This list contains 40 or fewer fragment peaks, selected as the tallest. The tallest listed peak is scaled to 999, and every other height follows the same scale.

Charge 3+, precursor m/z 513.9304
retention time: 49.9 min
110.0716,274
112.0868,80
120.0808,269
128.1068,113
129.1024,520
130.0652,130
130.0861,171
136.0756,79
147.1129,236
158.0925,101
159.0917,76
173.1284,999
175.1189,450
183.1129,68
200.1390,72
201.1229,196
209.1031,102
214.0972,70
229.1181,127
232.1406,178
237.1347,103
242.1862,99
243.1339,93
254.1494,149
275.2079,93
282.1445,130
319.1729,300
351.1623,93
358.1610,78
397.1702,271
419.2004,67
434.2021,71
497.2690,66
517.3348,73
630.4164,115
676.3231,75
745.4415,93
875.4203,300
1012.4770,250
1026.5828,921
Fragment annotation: 175.1189 = y(1)+ +R, 319.1729 = y(3)+ +GS, 434.2021 = y(4)+ +D, 676.3231 = y(6)+ +LE, 875.4203 = y(8)+ +AQ, 1012.4770 = y(9)+ +H, 201.1229 = b(2)+ +SI, 158.0925 = y(1)-NH3+, 183.1129 = b(2)-H2O+, 173.1284 = a(2)+, 358.1610 = LED internal, 110.0716 = Imm-H, 112.0868 = Imm-R-NH3
Best match: SILDVHAQLEDGSR
How sure: very high, 99%
Other possibilities: none in contention
Mods: none | Bond coverage: 7 of 13 | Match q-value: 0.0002 | Order not shown by the fragments: S1-I2, L3-V5, A7-Q8, L9-E10, G12-S13

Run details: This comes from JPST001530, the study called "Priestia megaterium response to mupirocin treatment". The sample originates from Priestia megaterium NBRC 15308 = ATCC 14581. Sample conditions: strain: NBRC 15308 (ATCC 14581). Protease for the digest: trypsin. Recorded on Q Exactive.